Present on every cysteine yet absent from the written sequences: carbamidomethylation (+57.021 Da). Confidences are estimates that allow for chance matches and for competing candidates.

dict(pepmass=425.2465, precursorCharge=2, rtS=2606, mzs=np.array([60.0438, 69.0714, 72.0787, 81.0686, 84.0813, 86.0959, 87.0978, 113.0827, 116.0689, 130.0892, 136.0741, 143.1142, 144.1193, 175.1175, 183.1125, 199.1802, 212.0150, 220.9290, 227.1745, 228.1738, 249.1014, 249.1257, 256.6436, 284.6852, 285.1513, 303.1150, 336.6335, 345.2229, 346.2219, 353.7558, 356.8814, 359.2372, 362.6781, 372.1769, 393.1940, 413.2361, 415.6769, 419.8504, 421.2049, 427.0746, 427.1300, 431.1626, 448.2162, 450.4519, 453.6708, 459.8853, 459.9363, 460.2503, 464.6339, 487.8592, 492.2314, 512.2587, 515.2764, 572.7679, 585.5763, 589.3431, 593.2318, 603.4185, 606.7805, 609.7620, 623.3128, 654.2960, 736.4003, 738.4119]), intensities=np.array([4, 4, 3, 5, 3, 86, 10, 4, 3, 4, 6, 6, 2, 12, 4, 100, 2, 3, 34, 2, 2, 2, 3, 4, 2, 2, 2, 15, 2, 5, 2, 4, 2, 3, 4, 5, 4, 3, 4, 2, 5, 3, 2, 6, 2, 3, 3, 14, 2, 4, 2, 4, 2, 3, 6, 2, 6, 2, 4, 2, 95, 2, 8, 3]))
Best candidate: IIYN[Deamidated]GLR, probability 99%
Molecular formula: C39H64N10O11; Intensity explained: 69%; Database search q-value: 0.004; Protein match: ABC-type dipeptide/oligopeptide/nickel transport system, substrate binding protein (dppA, I3R7C1); Position in protein: 304-310; Organism: Haloferax mediterranei; Residues whose order the peaks leave open: G5-L6
Ion assignments:
| m/z | ion |
|---|---|
| 86.0959 | L/I immonium |
| 87.0978 | L/I immonium 13C |
| 136.0741 | Y immonium |
| 175.1175 | y1 |
| 199.1802 | a2 |
| 227.1745 | b2 |
| 345.2229 | y3 |
| 460.2503 | y4 |
| 623.3128 | y5 |
| 736.4003 | y6 |

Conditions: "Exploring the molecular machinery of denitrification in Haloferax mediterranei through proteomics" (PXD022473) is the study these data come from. The sample comes from Haloferax mediterranei ATCC 33500. Recorded for this sample: strain: R-4 (ATCC 33500); material: membrane fraction (detergent micelles); genotype: wild type; treatment: anaerobic with 50 mM nitrate (denitrifying); time: 6 days anaerobic incubation; medium: 20% salt water with 0.5% yeast extract; extract: Triton X-100 solubilised membrane proteins; method: reversed-phase peptide LC, positive ESI QTOF, Auto MS/MS. Digestion: trypsin. Fragmentation type: CID.